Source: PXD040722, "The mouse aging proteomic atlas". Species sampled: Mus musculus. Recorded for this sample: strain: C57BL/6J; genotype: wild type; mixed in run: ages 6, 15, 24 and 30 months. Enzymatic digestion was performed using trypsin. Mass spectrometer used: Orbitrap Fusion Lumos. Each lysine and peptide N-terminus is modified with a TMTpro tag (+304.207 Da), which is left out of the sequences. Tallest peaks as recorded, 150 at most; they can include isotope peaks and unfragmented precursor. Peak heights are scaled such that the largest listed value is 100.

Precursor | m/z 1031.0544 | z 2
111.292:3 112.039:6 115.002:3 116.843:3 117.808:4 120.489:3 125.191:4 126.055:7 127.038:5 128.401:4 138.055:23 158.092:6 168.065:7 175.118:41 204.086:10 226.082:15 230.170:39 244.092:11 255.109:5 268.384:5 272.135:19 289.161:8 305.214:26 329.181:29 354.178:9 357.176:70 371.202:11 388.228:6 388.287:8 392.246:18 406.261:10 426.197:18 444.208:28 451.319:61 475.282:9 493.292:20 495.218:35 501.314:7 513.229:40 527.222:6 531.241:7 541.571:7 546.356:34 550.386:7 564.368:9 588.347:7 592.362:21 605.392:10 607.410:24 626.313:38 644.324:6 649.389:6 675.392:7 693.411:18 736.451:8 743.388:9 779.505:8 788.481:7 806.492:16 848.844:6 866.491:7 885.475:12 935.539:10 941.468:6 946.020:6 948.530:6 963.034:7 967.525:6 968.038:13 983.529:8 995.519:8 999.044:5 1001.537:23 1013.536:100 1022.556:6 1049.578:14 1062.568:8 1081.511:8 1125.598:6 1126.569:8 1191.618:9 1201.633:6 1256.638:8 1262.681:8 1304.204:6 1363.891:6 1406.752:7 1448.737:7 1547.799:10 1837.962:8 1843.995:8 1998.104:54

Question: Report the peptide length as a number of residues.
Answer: 13 residues in total.

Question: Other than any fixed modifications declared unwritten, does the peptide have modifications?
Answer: Yes, namely oxidation on M8.

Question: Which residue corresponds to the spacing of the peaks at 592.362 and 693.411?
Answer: Difference 101.049, in line with threonine (T) (residue mass 101.048).

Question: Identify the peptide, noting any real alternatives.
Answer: STVTIENM[Oxidation]EEGVK
Assignment confidence: 0.99

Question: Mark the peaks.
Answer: intact tag (305.21), internal IEN (357.18), b1 (392.25), y1 (451.32), b2-H2O (475.28), b2 (493.29), y2 (550.39), a3 (564.37), b3 (592.36), y3 (607.41), b4-H2O (675.39), b4 (693.41), y4 (736.45), b5-H2O (788.48), b5 (806.49), b6 (935.54), y6-CH4SO (948.53), b7 (1049.58), y7-CH4SO (1062.57), y7 (1126.57), y8-CH4SO (1191.62)

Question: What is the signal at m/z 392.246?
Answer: The signal at m/z 392.246 corresponds to b1, namely the first residue (S), charge 1+.

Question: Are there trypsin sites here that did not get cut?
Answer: Missed sites: 0.

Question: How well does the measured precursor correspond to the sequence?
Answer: Calculated m/z: 1031.0551; error: -0.7 ppm.

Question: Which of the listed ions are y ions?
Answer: y1, y2, y3, y4 and y7.